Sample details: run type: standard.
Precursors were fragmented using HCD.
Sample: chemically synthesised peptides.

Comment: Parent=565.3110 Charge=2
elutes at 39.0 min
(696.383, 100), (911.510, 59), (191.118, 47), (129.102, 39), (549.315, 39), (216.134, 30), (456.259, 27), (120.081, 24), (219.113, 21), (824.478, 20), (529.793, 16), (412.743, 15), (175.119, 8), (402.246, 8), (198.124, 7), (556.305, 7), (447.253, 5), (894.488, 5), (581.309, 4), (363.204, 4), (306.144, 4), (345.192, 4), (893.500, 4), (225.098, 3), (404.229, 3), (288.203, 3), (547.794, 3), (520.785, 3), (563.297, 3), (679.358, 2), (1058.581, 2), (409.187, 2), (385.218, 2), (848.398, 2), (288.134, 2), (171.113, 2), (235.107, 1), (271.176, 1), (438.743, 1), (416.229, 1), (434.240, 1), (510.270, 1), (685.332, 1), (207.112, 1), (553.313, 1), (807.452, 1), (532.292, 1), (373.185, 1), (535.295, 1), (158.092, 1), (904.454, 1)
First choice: AFSKFFNLR - 99%
Formula: C55H80N14O12; Mass error: -0.5 ppm; Observed mass: 1128.607 Da; Order not fixed by the main ion series: none
Peaks accounted for: 175.119 y1 | 288.203 y2 | 402.246 y3 | 549.315 y4 | 696.383 y5 | 824.478 y6 | 412.743 y6++ | 911.510 y7 | 456.259 y7++ | 1058.581 y8 | 529.793 y8++ | 219.113 b2 | 306.144 b3 | 434.240 b4 | 581.309 b5 | 158.092 y1-NH3 | 271.176 y2-NH3 | 385.218 y3-NH3 | 532.292 y4-NH3 | 679.358 y5-NH3 | 807.452 y6-NH3 | 404.229 y6-NH3++ | 893.500 y7-H2O | 894.488 y7-NH3 | 447.253 y7-H2O++ | 520.785 y8-H2O++ | 288.134 b3-H2O | 416.229 b4-H2O | 563.297 b5-H2O | 191.118 a2 | 553.313 a5 | 556.305 parent-H2O++ | 198.124 internal SK-H2O | 207.112 internal FS-CO | 216.134 internal SK | 235.107 internal FS | 345.192 internal FSK-H2O | 363.204 internal FSK | 409.187 internal FFN | 510.270 internal FSKF | 120.081 immonium F